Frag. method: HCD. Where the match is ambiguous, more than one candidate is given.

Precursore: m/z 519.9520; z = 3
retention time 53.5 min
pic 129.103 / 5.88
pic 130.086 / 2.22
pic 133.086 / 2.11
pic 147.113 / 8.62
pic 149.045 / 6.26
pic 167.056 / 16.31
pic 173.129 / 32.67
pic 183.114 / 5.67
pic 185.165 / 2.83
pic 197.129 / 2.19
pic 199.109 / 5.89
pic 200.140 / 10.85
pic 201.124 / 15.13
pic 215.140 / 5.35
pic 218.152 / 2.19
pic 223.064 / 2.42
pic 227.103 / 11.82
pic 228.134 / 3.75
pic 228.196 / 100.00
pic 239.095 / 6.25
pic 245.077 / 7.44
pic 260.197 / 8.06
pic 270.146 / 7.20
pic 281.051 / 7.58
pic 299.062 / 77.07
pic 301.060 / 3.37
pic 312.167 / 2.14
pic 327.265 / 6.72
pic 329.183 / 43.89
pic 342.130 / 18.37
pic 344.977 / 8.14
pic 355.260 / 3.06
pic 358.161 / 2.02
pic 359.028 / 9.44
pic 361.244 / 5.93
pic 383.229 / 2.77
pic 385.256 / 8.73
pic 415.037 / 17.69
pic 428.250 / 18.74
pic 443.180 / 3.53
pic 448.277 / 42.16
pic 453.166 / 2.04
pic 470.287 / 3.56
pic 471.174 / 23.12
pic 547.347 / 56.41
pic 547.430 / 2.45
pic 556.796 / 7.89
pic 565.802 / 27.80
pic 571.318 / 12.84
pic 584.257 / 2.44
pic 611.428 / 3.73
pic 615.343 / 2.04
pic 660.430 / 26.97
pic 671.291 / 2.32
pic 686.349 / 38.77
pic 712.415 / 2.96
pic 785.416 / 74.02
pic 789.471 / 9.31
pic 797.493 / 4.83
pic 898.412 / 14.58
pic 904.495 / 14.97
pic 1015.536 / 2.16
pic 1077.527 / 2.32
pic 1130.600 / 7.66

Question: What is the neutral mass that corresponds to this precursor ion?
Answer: 1556.834 Da, from (m/z − 1.00728) × 3.

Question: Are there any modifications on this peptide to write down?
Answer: No, none.

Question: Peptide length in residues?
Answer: Its length is 14 residues.

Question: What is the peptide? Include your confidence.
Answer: SLQVPEDELVSTLK [99%]

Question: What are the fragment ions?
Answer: 147.113 [y1], 260.197 [y2], 361.244 [y3], 448.277 [y4], 547.347 [y5], 660.430 [y6], 789.471 [y7], 904.495 [y8], 1130.600 [y10], 565.802 [y10²⁺], 615.343 [y11²⁺], 201.124 [b2], 329.183 [b3], 428.250 [b4], 898.412 [b8], 129.103 [y1-H2O], 130.086 [y1-NH3], 1015.536 [y9-H2O], 556.796 [y10-H2O²⁺], 183.114 [b2-H2O], 173.129 [a2], 342.130 [internal-PED], 358.161 [internal-DEL], 471.174 [internal-PEDE], 584.257 [internal-PEDEL]

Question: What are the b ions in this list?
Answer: b2, b3, b4 and b8.

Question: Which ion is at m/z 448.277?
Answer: That peak, m/z 448.277, is y4: the last 4 residues (STLK), charge 1+.